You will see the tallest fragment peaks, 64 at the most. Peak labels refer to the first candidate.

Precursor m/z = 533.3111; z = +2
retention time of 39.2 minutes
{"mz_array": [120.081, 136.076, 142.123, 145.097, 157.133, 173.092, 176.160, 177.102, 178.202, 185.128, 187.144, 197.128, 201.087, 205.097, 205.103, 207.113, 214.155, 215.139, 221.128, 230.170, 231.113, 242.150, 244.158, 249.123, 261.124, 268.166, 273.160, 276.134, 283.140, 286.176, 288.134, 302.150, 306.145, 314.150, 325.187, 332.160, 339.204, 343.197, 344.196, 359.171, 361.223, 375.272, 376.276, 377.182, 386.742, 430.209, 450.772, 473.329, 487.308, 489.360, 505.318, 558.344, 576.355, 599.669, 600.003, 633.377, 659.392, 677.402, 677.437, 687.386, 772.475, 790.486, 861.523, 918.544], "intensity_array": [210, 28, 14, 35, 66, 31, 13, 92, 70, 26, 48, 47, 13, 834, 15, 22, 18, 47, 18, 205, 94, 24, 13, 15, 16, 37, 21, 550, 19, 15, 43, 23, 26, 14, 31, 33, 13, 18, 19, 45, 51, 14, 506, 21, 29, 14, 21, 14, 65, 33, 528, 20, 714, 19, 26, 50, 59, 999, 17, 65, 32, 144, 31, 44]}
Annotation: 120.081 -> immonium F; 145.097 -> int TA-CO; 157.133 -> int AL-CO; 173.092 -> int TA; 177.102 -> a2; 185.128 -> int AL; 187.144 -> int LT-CO; 197.128 -> int LT-H2O; 201.087 -> int AE; 205.097 -> b2; 215.139 -> int LT; 230.170 -> intact tag; 242.150 -> int GAL; 268.166 -> int ALT-H2O; 276.134 -> b3; 286.176 -> int ALT; 339.204 -> y4(2+); 343.197 -> int GALT; 376.276 -> y1; 386.742 -> y5-H2O(2+); 450.772 -> y7-H2O(2+); 487.308 -> y2-H2O; 505.318 -> y2; 558.344 -> y3-H2O; 576.355 -> y3; 659.392 -> y4-H2O; 677.402 -> y4; 772.475 -> y5-H2O; 790.486 -> y5; 861.523 -> y6; 918.544 -> y7
Suggested sequence: FGALTAEK[TMT6plex], near certain
Elemental formula: C46[13C]4H81N10[15N]O14; Calculated mass: 1064.6069 Da; Mass error: +0.7 ppm; Matched intensity: 85%; Bond coverage: 7 of 7; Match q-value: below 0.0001; Protein match: Acyl-protein thioesterase 2 (Lypla2, Q9WTL7); Location: 183-190; Species: Mus musculus

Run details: Sample: Mus musculus. Sample details: run type: fraction series; material: liver; genotype: Hlcs floxed; time: 24 h fasted; tmt mix: eGFP-injected control and iCre-injected Hlcs liver knockout; fraction: 14. Enzymatic digestion was performed using trypsin. MS2 spectra: HCD, acquired on Orbitrap Fusion Lumos.